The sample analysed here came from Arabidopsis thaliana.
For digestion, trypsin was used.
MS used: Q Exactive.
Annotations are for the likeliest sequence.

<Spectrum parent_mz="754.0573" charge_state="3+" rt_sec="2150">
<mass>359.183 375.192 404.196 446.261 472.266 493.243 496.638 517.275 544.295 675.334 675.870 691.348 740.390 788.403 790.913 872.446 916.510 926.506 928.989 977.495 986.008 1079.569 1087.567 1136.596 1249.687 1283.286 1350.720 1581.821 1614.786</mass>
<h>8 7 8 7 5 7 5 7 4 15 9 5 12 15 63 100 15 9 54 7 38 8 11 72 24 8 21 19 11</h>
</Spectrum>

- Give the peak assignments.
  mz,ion
446.261,y4
675.334,y6 +ND
788.403,y7 +I
916.510,y8 +K
1079.569,y9 +Y
1136.596,y10 +G
1249.687,y11 +L
1350.720,y12 +T
675.870,y12++
740.390,y13++ +E
790.913,y14++ +T
872.446,y15++ +Y
928.989,y16++ +L
986.008,y17++ +N
404.196,b4
517.275,b5 +L
977.495,y17-NH3++

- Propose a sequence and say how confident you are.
  AAFNLYTETLGYKINDVEAK
Confidence in the match: 99%